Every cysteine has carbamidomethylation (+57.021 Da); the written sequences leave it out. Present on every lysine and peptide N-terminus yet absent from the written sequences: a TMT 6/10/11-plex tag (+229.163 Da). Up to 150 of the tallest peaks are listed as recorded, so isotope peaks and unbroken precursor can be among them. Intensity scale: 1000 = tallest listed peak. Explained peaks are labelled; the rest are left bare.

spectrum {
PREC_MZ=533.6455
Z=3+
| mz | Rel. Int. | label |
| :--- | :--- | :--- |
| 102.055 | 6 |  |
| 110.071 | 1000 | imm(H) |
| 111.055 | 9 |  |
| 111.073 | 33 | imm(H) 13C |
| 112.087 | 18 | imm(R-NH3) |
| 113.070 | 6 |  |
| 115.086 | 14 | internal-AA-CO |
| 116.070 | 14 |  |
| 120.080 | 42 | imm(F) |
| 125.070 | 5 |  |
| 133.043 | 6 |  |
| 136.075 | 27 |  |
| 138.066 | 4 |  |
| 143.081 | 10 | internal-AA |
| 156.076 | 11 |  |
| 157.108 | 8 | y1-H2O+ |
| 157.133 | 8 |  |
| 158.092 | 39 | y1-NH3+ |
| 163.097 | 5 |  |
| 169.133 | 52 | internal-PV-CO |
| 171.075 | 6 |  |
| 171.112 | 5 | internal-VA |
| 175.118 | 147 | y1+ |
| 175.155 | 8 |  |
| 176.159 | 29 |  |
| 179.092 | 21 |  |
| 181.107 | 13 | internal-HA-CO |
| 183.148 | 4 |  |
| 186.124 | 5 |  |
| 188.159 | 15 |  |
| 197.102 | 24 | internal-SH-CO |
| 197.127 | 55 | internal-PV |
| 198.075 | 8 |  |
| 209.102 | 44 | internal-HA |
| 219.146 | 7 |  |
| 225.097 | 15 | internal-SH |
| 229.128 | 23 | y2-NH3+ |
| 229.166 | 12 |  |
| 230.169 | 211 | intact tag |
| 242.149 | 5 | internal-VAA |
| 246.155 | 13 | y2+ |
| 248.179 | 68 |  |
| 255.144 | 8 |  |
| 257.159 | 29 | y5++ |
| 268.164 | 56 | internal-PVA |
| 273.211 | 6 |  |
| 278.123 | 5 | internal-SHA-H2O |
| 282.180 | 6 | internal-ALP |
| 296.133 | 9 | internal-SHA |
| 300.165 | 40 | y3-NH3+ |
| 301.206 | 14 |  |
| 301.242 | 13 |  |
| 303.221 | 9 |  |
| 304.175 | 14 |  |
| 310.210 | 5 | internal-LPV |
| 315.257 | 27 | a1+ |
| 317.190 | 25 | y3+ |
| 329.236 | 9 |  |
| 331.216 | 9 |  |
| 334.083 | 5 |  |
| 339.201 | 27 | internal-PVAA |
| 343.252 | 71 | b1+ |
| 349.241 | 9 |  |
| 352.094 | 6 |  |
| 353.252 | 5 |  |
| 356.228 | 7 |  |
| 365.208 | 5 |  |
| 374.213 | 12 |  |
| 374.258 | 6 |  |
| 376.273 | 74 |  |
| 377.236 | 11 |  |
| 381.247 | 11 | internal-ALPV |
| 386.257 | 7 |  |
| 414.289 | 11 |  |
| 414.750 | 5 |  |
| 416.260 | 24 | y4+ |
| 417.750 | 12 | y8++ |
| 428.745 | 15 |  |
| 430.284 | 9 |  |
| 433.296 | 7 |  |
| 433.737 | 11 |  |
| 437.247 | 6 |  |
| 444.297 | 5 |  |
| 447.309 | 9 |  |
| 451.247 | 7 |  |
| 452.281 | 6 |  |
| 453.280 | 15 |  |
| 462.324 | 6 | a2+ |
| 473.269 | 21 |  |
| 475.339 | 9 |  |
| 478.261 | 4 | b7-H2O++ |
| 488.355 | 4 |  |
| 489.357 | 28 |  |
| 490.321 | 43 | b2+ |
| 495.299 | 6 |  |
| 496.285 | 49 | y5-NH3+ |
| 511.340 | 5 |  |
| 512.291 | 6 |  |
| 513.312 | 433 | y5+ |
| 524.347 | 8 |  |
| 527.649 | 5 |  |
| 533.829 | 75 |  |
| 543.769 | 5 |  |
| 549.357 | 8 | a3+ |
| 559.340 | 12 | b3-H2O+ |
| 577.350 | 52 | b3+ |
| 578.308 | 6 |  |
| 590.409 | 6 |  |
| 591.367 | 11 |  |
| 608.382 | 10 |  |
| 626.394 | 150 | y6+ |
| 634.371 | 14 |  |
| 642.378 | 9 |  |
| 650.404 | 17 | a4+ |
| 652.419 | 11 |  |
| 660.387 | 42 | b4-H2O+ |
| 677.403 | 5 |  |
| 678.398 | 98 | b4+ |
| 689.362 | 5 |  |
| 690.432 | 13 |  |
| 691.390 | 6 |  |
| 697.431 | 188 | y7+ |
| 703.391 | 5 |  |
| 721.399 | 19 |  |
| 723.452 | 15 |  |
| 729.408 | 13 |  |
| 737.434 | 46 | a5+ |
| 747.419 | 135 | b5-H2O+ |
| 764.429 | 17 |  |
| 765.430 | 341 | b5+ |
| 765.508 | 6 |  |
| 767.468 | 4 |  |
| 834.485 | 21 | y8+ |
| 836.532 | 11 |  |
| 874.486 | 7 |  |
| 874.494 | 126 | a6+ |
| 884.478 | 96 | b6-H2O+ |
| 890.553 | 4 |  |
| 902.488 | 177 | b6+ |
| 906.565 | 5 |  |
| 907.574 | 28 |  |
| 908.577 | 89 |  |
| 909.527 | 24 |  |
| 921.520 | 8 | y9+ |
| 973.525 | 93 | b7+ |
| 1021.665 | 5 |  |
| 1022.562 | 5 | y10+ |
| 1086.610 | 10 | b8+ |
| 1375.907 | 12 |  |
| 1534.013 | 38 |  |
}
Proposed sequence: LFSTSHALPVAAR, 0.99
Mods: only the fixed ones; Calculated mass: 1597.9143 Da; Precursor error: +0.2 ppm; Bonds covered: 12 of 12; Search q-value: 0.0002; Protein: Ubiquinone biosynthesis monooxygenase COQ6, mitochondrial (NEMVEDRAFT_v1g182839, A7RWT5); Taxon: Nematostella vectensis; Measured neutral mass: 1597.915 Da

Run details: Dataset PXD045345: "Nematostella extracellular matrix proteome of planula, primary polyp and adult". The sample derives from Nematostella vectensis. The sample: material: decellularized mesoglea (extracellular matrix). Enzymatic digestion was performed using trypsin. MS used: Q Exactive.